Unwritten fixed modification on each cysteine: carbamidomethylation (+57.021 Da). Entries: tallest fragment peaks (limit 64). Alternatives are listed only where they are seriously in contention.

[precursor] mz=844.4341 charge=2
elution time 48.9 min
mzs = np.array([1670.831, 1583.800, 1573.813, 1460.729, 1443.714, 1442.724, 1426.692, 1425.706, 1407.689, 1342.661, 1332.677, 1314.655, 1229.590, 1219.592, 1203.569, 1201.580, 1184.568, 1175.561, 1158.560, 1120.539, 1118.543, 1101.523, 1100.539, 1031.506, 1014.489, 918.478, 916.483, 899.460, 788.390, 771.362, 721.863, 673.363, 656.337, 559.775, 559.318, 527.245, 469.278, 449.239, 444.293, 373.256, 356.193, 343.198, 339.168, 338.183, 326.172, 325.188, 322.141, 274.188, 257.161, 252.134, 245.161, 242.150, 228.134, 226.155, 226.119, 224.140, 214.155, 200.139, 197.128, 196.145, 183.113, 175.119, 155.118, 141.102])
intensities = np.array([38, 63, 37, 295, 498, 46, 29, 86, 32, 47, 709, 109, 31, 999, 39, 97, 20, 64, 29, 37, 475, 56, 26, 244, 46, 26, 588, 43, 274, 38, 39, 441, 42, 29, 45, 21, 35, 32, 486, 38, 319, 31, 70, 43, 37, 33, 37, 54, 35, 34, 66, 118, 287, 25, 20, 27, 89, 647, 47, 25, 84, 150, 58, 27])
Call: NIQLTSDKDNDAVVR [0.99]
Modified residues: none
Molecular formula: C69H118N22O27
Calculated monoisotopic mass: 1686.8537 Da
Cleavages seen: 14 of 14
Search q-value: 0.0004
Precursor neutral mass: 1686.854 Da
Cleavage: one end was not made by the enzyme
Stretches of unproven order: none
Fragment assignments: y1 (175.119), a2 (200.139), internal IQ-CO (214.155), b2 (228.134), internal IQ (242.150), y2-NH3 (257.161), y2 (274.188), internal QLT-H2O (325.188), b3-H2O (338.183), b3-NH3 (339.168), internal QLT (343.198), b3 (356.193), y3 (373.256), y4 (444.293), b4 (469.278), y5 (559.318), y10++ (559.775), y6-NH3 (656.337), y6 (673.363), y13-H2O++ (721.863), y7-NH3 (771.362), y7 (788.390), y8-NH3 (899.460), y8 (916.483), y9-NH3 (1014.489), y9 (1031.506), y10-H2O (1100.539), y10-NH3 (1101.523), y10 (1118.543), y11-H2O (1201.580), y11 (1219.592), y12-H2O (1314.655), y12 (1332.677), y13-H2O (1442.724), y13-NH3 (1443.714), y13 (1460.729), y14 (1573.813)

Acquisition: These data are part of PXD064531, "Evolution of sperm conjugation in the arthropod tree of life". Sample conditions: organism: Cuerna striata; material: spermatostyles (pooled from several males); extract: SDS-PAGE gel slice, in-gel tryptic digest; fraction: gel slice 2. The proteins were cleaved with trypsin. Recorded on Orbitrap Fusion Lumos.